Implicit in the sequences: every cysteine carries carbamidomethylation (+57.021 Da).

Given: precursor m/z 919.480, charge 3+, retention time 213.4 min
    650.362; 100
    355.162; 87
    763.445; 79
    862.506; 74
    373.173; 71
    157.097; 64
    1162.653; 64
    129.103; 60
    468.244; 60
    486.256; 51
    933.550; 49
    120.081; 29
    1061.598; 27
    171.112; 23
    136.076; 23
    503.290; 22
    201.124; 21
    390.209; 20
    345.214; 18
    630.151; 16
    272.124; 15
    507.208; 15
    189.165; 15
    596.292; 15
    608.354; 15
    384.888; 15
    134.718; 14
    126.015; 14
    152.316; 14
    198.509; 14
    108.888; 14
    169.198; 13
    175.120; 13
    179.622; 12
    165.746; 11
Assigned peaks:
- 650.362: y5+
- 355.162: b3-H2O+
- 763.445: y6+
- 862.506: y7+
- 373.173: b3+
- 157.097: b1+
- 1162.653: y10+
- 129.103: a1+
- 468.244: b4-H2O+
- 486.256: b4+
- 933.550: y8+
- 120.081: imm(F)
- 1061.598: y9+
- 171.112: internal AV
- 136.076: imm(Y)
- 503.290: y4+
- 390.209: y3+
- 272.124: b2+
- 175.120: y1+
Proposed peptide: (+43.01)-LDTLCDLYETLTITQAVIFINTR
Match probability: 0.50
Runners-up: (+43.01)-LDTLCDLYETLTITQAVIFLNTR (prob. 0.50)

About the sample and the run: The biological material was derived from Homo sapiens. Enzymatic digestion was performed using trypsin. Fragmentation method: HCD.